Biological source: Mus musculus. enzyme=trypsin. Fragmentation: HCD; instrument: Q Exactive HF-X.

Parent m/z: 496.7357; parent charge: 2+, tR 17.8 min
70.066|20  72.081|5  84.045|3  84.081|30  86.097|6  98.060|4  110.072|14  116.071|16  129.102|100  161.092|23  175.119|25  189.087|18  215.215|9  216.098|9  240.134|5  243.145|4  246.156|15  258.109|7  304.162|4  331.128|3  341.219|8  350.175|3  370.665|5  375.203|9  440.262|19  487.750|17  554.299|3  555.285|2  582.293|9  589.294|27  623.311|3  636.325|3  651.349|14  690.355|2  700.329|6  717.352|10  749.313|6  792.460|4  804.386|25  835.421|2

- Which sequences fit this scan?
  STSQDVEAR
Match probability: 99%
Alternatives: n/a

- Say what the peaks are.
  imm V 72.081; imm E-H2O 84.045; a2 161.092; y1 175.119; b2 189.087; y2 246.156; b3-H2O 258.109; int(SQD) 331.128; y6-H2O++ 350.175; y3 375.203; y5 589.294; y6-NH3 700.329; y6 717.352; y7 804.386

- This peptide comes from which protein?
  WD repeat-containing protein 75 (Wdr75, Q3U821), residues 136 to 144.

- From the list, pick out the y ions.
  y1, y2, y3, y5, y6 and y7.

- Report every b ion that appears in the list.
  b2.